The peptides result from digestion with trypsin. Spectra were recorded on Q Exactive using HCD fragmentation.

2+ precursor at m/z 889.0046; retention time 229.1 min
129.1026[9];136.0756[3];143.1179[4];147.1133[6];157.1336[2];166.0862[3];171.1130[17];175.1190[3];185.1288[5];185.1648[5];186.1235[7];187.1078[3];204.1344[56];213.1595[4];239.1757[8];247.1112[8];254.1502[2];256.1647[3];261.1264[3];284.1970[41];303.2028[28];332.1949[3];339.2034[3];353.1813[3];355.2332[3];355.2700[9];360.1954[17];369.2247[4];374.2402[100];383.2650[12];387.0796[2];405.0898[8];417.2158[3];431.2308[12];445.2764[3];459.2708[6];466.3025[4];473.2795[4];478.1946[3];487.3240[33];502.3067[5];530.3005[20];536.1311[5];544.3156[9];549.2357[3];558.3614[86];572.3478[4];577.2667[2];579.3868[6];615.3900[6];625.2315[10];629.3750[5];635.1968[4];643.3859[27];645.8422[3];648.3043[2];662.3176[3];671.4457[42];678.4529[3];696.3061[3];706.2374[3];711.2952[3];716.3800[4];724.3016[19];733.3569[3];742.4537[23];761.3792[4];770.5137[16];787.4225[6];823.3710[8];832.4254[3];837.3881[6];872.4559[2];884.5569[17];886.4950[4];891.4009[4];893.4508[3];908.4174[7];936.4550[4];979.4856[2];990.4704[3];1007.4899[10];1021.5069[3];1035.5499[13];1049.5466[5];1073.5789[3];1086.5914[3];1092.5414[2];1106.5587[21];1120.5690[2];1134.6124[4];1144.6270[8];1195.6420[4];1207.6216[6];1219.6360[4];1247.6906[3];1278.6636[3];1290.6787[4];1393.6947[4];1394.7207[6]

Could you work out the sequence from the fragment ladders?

The 2+ precursor ion, m/z 889.0046, has neutral mass 1775.995 Da.

y ladder as read from the C-terminus, with water plus a proton (19.018) as the base:
y1 147.1133: +128.0955 = K
y2 204.1344: +57.0211 = G
y3 303.2028: +99.0684 = V
y4 374.2402: +71.0374 = A
y5 487.3240: +113.0838 = L/I
y6 558.3614: +71.0374 = A
y7 671.4457: +113.0843 = L/I
y8 770.5137: +99.0680 = V
y9 884.5569: +114.0432 = N
y10 1035.5499: +150.9930 = C(+47.98)
y11 1134.6124: +99.0625 = V
Final y -> MH+: 642.39 = a gap (residues unknown)

From a start of one proton (1.007), the b ions read from the N-terminal end:
b2 171.1130: +170.1057 = a mass that would fit A + V, or G + L/I
b3 284.1970: +113.0840 = L/I
b4 383.2650: +99.0680 = V
b5 530.3005: +147.0355 = M(+15.99)
b6 643.3859: +113.0854 = L/I
b7 742.4537: +99.0678 = V
b8 893.4508: +150.9971 = C(+47.98)
b9 1007.4899: +114.0391 = N
b10 1106.5587: +99.0688 = V
b11 1219.6360: +113.0773 = L/I
b12 1290.6787: +71.0427 = A

Together the steps give {170.1057}LVM(ox)LVC(triox)NVLALAVGK, with each open stretch written as its mass. L stands for leucine or isoleucine, which have the same mass.

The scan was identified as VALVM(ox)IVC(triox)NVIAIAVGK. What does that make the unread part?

Gap 170.1057 -> VA (170.106)
Whole peptide: calculated 1775.989 Da, measured 1775.995.

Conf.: probable, 90%
Labelled peaks: 129.1026 [y1-H2O] | 143.1179 [a2] | 147.1133 [y1] | 157.1336 [int. AL-CO] | 171.1130 [b2] | 185.1288 [int. AL] | 185.1648 [int. LV-CO] | 186.1235 [y2-H2O] | 187.1078 [y2-NH3] | 204.1344 [y2] | 213.1595 [int. LV] | 247.1112 [int. VM(ox)] | 256.1647 [int. AIA] | 261.1264 [int. M(ox)I] | 284.1970 [b3] | 303.2028 [y3] | 355.2332 [int. AIAV] | 355.2700 [a4] | 360.1954 [int. LVM(ox)] | 374.2402 [y4] | 383.2650 [b4] | 431.2308 [int. ALVM(ox)] | 466.3025 [b5-CH4SO] | 473.2795 [int. LVM(ox)I] | 478.1946 [int. IVC(triox)N] | 487.3240 [y5] | 502.3067 [a5] | 530.3005 [b5] | 558.3614 [y6] | 579.3868 [b6-CH4SO] | 615.3900 [a6] | 643.3859 [b6] | 671.4457 [y7] | 678.4529 [b7-CH4SO] | 742.4537 [b7] | 770.5137 [y8] | 884.5569 [y9] | 893.4508 [b8] | 990.4704 [b9-NH3] | 1007.4899 [b9] | 1035.5499 [y10] | 1106.5587 [b10] | 1134.6124 [y11] | 1219.6360 [b11] | 1290.6787 [b12]